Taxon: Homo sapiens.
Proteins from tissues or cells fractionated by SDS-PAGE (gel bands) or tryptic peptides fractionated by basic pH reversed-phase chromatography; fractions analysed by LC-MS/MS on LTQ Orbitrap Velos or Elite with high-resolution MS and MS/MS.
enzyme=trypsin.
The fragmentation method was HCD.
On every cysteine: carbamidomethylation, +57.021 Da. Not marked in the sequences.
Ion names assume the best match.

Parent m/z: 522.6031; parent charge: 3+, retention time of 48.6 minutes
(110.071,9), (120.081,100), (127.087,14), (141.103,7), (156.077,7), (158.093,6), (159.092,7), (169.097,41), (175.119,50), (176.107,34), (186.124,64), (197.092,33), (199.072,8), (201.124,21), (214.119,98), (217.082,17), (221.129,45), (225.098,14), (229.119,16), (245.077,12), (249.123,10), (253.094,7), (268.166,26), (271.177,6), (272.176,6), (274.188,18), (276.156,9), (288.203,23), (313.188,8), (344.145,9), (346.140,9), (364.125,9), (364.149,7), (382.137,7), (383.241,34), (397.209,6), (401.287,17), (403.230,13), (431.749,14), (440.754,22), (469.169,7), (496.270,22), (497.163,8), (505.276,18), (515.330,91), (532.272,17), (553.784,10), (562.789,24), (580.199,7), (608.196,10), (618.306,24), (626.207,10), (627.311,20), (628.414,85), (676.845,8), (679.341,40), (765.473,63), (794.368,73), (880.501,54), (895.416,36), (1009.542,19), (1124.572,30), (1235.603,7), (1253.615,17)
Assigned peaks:
b2 214.12
y4 515.33
y5 628.41
a2 186.12
y6 765.47
y7 880.50
y1 175.12
y6^2 383.24
b2-17 197.09
y9 1124.57
y9^2 562.79
y10-18^2 618.31
y2 288.20
y8-18^2 496.27
y7^2 440.75
VE-28 internal 201.12
y10^2 627.31
y8 1009.54
y8^2 505.28
ED-28 internal 217.08
y10 1253.62
y3 401.29
VE internal 229.12
N[Deamidated]H-28 internal 225.10
ED internal 245.08
y9-18^2 553.78
immonium H 110.07
EN[Deamidated]H-18 internal 364.13
VED internal 344.15
y11^2 676.85
DEN[Deamidated]H internal 497.16
b3 313.19
EN[Deamidated]H internal 382.14
N[Deamidated]H internal 253.09
y10-18 1235.60
y2-17 271.18
y1-17 158.09
Proposed peptide: VNVEDEN[Deamidated]HINIIR 99%
Cleavages seen: 11 of 12
Source protein: Carboxypeptidase B (CPB1, P15086)
Location: 30-42
Protein's organism: Homo sapiens
Observed mass: 1564.787 Da
Residues whose order the peaks leave open: V1-N2